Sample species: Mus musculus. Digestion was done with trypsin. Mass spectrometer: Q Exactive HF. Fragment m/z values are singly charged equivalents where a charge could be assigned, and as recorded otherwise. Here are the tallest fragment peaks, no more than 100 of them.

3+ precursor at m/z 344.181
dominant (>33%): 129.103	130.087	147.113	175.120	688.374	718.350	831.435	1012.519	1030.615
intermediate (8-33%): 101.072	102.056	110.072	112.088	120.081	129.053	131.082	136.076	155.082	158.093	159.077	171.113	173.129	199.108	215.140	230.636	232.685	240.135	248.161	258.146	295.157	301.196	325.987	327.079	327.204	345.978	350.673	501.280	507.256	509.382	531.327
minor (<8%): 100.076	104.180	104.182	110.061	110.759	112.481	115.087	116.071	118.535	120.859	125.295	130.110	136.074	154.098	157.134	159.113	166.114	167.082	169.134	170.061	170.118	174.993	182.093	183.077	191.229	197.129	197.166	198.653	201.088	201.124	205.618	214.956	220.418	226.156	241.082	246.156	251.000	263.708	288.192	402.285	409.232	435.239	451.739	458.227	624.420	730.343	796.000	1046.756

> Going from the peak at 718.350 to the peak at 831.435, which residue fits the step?
Between the peaks lies a gap of 113.085, matching leucine or isoleucine (L/I), for which the residue mass is 113.084.

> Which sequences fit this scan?
QALEEERR
Match confidence: confident

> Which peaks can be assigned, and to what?
101.072 a1, 102.056 Imm-E, 112.088 Imm-R-NH3, 158.093 y1-NH3, 166.114 y2^2, 175.120 y1, 182.093 b2-H2O, 183.077 b2-NH3, 230.636 y3^2, 295.157 y4^2, 350.673 y5-H2O^2, 451.739 y7^2, 718.350 y5, 831.435 y6

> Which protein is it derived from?
Pleckstrin homology-like domain family B member 1 (Phldb1, Q6PDH0), residues 1183 to 1190.